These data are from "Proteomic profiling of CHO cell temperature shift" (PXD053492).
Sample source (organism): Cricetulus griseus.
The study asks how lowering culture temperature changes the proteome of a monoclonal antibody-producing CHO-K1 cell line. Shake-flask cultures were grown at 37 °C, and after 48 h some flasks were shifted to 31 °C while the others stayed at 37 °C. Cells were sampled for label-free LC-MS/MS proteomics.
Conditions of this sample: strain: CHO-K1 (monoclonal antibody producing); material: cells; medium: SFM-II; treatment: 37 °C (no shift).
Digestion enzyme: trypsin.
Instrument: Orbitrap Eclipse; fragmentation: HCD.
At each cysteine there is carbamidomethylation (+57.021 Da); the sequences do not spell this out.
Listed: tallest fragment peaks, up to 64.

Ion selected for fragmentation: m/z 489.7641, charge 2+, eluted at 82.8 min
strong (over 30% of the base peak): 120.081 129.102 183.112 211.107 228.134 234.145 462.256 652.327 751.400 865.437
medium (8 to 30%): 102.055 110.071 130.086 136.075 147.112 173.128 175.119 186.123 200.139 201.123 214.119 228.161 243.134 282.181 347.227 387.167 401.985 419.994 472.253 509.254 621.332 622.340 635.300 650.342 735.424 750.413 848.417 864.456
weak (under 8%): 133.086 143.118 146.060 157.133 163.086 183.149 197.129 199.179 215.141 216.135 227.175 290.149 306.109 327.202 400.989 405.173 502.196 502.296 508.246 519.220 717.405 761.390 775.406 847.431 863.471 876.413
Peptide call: LNVW(+3.99)DLSK
Probability correct: 90%
Other contenders: -
Formula: C44H71N11O14 | Calculated monoisotopic mass: 977.5182 Da | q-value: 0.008 | Precursor neutral mass: 977.514 Da | Order not fixed by the main ion series: none
Peak labels:
| m/z | ion |
|---|---|
| 129.10 | y1-H2O |
| 130.09 | y1-NH3 |
| 147.11 | y1 |
| 173.13 | LS-CO internal |
| 183.11 | LS-H2O internal |
| 186.12 | NV-CO internal |
| 200.14 | a2 |
| 201.12 | LS internal |
| 211.11 | b2-NH3 |
| 214.12 | NV internal |
| 216.14 | y2-H2O |
| 228.13 | b2 |
| 234.15 | y2 |
| 290.15 | VW(+3.99) internal |
| 306.11 | W(+3.99)D internal |
| 327.20 | b3 |
| 347.23 | y3 |
| 462.26 | y4 |
| 519.22 | NVW(+3.99)D internal |
| 635.30 | y5-NH3 |
| 652.33 | y5 |
| 751.40 | y6 |
| 847.43 | y7-H2O |
| 848.42 | y7-NH3 |
| 865.44 | y7 |